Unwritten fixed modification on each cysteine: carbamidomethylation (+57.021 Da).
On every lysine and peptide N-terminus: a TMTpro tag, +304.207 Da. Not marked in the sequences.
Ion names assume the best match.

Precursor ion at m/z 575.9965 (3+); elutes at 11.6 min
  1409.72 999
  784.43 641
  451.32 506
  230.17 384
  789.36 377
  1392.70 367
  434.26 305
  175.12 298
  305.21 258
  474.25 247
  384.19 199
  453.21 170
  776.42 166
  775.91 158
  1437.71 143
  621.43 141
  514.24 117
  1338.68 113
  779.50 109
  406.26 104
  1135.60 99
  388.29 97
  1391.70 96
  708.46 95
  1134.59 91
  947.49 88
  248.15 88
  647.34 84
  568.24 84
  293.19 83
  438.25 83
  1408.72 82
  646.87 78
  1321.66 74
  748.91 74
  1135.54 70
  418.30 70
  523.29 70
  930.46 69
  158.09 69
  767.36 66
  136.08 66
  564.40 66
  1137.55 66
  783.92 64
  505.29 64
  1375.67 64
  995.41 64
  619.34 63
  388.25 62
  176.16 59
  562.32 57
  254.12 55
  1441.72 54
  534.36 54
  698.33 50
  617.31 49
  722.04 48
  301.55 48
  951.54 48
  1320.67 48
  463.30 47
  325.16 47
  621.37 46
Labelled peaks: {"intact tag": 305.21, "a1": 406.26, "b1": 434.26, "y1": 451.32, "b7++": 474.25, "b2": 505.29, "b3": 562.32, "y2": 564.40, "b4": 619.34, "y3": 621.43, "y11++": 646.87, "y4": 708.46, "y5": 779.50, "b7-NH3": 930.46, "b7": 947.49, "y7": 951.54}
Candidates, best first: {"EAGGRGDASGLK": "99%"}
Modifications: only the fixed ones | Molecular formula: C60[13C]14H126N18[15N]4O24 | Cleavages seen: 10 of 11 | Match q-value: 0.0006 | Residues the ladder does not order: G6-D7

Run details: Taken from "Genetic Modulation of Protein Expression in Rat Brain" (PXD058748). The sample is from Rattus norvegicus. Conditions of this sample: material: whole brain. Digested with trypsin. For these measurements the instrument was Orbitrap Fusion and fragmentation was done by HCD.